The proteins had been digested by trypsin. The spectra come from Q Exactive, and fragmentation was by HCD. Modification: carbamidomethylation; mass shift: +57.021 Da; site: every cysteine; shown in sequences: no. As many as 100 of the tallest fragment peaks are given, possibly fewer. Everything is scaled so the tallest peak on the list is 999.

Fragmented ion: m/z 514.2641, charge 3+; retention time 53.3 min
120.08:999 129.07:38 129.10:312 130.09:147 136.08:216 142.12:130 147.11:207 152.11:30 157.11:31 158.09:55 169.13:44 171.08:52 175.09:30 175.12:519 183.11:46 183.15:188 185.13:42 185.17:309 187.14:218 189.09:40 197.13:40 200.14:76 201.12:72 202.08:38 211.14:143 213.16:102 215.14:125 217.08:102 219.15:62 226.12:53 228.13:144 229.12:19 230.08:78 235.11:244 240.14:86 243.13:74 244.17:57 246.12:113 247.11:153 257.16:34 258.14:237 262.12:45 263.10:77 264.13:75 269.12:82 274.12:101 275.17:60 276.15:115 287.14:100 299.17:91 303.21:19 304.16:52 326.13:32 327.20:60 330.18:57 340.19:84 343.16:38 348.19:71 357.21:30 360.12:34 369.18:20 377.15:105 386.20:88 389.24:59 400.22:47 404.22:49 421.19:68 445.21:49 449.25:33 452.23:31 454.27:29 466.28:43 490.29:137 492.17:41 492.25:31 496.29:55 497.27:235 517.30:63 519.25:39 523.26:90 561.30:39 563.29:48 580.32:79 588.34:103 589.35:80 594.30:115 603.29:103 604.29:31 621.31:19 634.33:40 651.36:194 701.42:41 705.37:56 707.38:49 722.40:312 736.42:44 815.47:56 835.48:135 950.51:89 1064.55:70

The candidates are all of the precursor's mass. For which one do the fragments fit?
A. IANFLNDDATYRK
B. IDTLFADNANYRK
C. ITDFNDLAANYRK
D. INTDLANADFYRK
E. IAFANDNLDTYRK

Candidate C. Per candidate, the matched b and y ions number 5 for A, 6 for B, 10 for C, 4 for D and 4 for E.

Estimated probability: 99%
Peak identities:
120.08  Imm-F
129.10  y1-H2O
130.09  y1-NH3
136.08  Imm-Y
147.11  y1
187.14  a2
197.13  b2-H2O
215.14  b2
303.21  y2
343.16  int. NDL
377.15  int. DFN
449.25  y3-NH3
466.28  y3
492.17  int. DFND
563.29  y4-NH3
580.32  y4
634.33  y5-NH3
651.36  y5
705.37  y6-NH3
722.40  y6
835.48  y7
950.51  y8
1064.55  y9